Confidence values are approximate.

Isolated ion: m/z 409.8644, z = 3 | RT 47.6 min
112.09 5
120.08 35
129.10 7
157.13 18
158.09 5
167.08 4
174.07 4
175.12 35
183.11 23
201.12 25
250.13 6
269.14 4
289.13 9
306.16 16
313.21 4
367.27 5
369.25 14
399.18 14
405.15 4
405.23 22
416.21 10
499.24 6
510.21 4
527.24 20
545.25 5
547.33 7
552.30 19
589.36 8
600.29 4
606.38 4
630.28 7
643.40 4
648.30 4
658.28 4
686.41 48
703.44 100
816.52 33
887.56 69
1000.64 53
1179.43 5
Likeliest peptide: EMRQMFVMR, probability 0.99
Explained intensity: 30%
Backbone bonds with an ion: 5 of 8
Protein match: Septin-11 (SEPTIN11, Q9NVA2)
Neutral mass: 1226.571 Da
Order not fixed by the main ion series: E1-Q4
Interpreted peaks: immonium R-NH3 112.09, immonium F 120.08, y1-NH3 158.09, y1 175.12, y2-NH3 289.13, y2 306.16, b3-H2O 399.18, y3 405.23, int(MRQ) 416.21, b8++ 527.24, b4 545.25, y4 552.30, b5-H2O 658.28
Probable second peptide in the scan: EVLALPFKRR, 3+, precursor 410.26. Ions: y4 606.38, y5 703.44, y6 816.52, y7 887.56, y8 1000.64

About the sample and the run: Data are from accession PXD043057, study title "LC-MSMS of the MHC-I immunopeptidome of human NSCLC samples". Taxon: Homo sapiens. Recorded for this sample: material: lung tumor tissue; clinical group: non-small cell lung carcinoma; extract: MHC class I immunoprecipitation (W6/32), eluted peptides. Prep note: protease digestion skipped. Acquired on orbitrap.